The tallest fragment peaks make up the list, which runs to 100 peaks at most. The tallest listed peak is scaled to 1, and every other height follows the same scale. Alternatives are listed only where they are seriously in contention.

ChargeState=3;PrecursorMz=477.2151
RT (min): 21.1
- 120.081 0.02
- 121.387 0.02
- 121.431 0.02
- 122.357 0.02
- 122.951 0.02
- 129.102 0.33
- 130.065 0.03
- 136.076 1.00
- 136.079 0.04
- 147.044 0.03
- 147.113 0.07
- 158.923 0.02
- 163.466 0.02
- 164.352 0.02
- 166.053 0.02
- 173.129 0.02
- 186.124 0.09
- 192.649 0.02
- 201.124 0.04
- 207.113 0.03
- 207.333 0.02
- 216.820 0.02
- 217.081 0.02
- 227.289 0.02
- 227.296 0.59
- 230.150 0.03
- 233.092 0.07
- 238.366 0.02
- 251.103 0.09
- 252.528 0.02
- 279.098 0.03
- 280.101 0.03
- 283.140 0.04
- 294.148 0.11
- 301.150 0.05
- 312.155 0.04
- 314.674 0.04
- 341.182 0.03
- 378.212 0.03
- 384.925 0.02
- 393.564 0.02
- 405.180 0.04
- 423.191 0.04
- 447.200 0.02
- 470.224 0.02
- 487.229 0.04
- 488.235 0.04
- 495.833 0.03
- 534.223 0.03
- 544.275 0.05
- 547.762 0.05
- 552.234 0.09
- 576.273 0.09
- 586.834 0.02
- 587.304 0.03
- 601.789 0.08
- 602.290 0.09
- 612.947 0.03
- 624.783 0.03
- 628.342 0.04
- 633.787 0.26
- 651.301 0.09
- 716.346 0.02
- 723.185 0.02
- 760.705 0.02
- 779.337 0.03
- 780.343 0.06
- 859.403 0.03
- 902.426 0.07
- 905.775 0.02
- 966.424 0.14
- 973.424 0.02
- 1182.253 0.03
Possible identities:
  YDGKWEVEEM(ox)K | 0.99
PTMs: oxidation on M10
Monoisotopic mass: 1428.6231 Da
Precursor error: +0.2 ppm
Intensity explained: 65%
Bonds covered: 10 of 10
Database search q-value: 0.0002
Protein: Calnexin (CANX, P27824)
Location: 100-110
Taxon: Homo sapiens
Order not shown by the fragments: none
Peak annotations: [(129.102, "y1-H2O"), (136.076, "Imm-Y"), (147.113, "y1"), (186.124, "int(GK)"), (230.150, "y2-CH4SO"), (251.103, "a2"), (279.098, "b2"), (294.148, "y2"), (301.150, "int(DGK)"), (405.180, "y3-H2O"), (423.191, "y3"), (487.229, "int(DGKW)"), (488.235, "y4-CH4SO"), (534.223, "y4-H2O"), (544.275, "y9-CH4SO^2"), (547.762, "y8^2"), (552.234, "y4"), (576.273, "y9^2"), (587.304, "y5-CH4SO"), (601.789, "y10-CH4SO^2"), (602.290, "y10-CH4SO^2 isotope"), (624.783, "y10-H2O^2"), (633.787, "y10^2"), (651.301, "y5"), (716.346, "y6-CH4SO"), (779.337, "b6"), (780.343, "y6"), (902.426, "y7-CH4SO"), (966.424, "y7")]

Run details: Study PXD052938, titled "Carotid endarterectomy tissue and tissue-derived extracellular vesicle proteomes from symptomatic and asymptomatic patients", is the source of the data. Biological source: Homo sapiens. The protease used was trypsin. Run on Orbitrap Exploris 480, fragmented with HCD.